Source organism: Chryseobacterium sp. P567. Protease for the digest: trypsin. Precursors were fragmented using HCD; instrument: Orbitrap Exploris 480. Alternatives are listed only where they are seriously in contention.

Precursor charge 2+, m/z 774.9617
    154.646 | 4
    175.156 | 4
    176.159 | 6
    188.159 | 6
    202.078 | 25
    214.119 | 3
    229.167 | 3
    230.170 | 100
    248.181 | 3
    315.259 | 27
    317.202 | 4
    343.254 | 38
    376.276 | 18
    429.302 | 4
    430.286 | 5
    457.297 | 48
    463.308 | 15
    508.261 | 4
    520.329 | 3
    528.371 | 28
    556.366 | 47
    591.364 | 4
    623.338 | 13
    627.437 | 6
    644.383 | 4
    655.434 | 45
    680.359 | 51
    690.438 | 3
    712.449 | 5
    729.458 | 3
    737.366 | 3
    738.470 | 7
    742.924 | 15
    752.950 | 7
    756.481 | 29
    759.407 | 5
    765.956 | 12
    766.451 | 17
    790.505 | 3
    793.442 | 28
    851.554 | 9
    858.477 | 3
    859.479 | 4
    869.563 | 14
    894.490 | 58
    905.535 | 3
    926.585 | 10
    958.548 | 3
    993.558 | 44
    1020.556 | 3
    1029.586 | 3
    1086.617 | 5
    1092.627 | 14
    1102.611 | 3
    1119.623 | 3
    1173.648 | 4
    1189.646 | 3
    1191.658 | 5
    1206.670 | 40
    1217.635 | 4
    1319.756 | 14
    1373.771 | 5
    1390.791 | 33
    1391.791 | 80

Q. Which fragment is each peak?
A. 376.28: y1, 463.31: y2, 623.34: y3, 680.36: y4, 793.44: y5, 894.49: y6, 993.56: y7, 1092.63: y8, 1206.67: y9, 343.25: b1, 457.30: b2, 556.37: b3, 655.43: b4, 756.48: b5, 869.56: b6, 926.59: b7, 1086.62: b8, 1173.65: b9, 1189.65: y9-17, 738.47: b5-18, 851.55: b6-18, 315.26: a1, 429.30: a2, 528.37: a3, 627.44: a4, 765.96: precursor-18^2, 766.45: precursor-17^2, 214.12: NV internal, 230.17: intact tag

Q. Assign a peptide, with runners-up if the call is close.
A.
- [+229.1629]-INVVTLGC[+57.0215]SK[+229.1629]: 99%

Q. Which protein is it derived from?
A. Ribosomal protein uS12 methylthiotransferase RimO (rimO, A0A0N1KS22, Chryseobacterium indologenes), residues 11 to 20; number of other genes with the same peptide: 1.

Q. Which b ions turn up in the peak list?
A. b1, b2, b3, b4, b5, b6, b7, b8 and b9.

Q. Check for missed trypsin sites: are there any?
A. No.

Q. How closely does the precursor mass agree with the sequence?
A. Calc. m/z 774.9628, error -1.4 ppm.